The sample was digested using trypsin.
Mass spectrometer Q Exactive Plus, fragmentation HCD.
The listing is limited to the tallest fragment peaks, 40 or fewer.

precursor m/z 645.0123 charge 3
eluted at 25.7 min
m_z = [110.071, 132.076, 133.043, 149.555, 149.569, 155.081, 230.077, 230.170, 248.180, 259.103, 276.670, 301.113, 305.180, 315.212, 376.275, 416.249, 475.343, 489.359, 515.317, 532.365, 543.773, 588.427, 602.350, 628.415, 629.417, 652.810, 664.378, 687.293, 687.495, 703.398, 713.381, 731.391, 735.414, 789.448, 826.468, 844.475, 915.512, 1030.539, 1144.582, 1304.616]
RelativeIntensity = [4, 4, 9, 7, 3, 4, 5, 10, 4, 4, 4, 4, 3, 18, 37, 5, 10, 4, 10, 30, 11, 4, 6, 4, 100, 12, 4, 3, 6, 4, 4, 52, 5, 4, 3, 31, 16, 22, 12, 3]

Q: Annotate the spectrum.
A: 376.275 is y1 +K[TMT6plex], 475.343 is y2 +V, 532.365 is y3 +G, 629.417 is y4 +P, 315.212 is y4^2+, 789.448 is y5 +C[Carbamidomethyl], 416.249 is b1 +[TMT6plex]-W, 515.317 is b2 +V, 602.350 is b3 +S, 731.391 is b4 +E, 844.475 is b5 +I, 915.512 is b6 +A, 1030.539 is b7 +D, 1144.582 is b8 +N, 1304.616 is b9 +C[Carbamidomethyl], 713.381 is b4-18, 826.468 is b5-18, 703.398 is a4, 155.081 is internal PG, 230.077 is internal DN, 301.113 is internal ADN, 133.043 is Imm-C(cam), 230.170 is tag ion

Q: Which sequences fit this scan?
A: [TMT6plex]-WVSEIADNC[Carbamidomethyl]PGVK[TMT6plex] (near certain)

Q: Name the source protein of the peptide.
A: GTP-binding protein RHO3 (CTHT_0001180, G0RZ01, Chaetomium thermophilum), residues 123 to 135.